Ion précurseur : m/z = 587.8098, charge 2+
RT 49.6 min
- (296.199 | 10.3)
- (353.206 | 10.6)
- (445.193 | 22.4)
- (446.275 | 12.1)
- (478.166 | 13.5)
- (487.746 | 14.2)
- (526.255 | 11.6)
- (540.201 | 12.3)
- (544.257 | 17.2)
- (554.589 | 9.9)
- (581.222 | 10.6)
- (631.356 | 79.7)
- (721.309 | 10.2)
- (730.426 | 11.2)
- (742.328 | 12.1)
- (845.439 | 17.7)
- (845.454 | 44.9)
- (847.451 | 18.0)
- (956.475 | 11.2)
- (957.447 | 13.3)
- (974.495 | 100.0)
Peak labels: {"b4": 445.19, "y4": 446.28, "y9++": 487.75, "b5-H2O": 526.26, "b5": 544.26, "y6": 631.36, "y7": 730.43, "y8": 845.45, "y9-H2O": 956.48, "y9": 974.50}
Assignment: SIEDVANTGLR
Probability: 99%
Mods: none; Chemical formula: C48H83N15O19; Theoretical neutral mass: 1173.5990 Da; Mass error: +5.2 ppm; Matched intensity: 70%; Neutral mass: 1173.605 Da; Order taken from the database: S1-I2, A6-N7, T8-R11

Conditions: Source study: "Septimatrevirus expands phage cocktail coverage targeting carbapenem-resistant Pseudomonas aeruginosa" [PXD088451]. Peptides were produced with trypsin as the protease. Source instrument: timsTOF HT.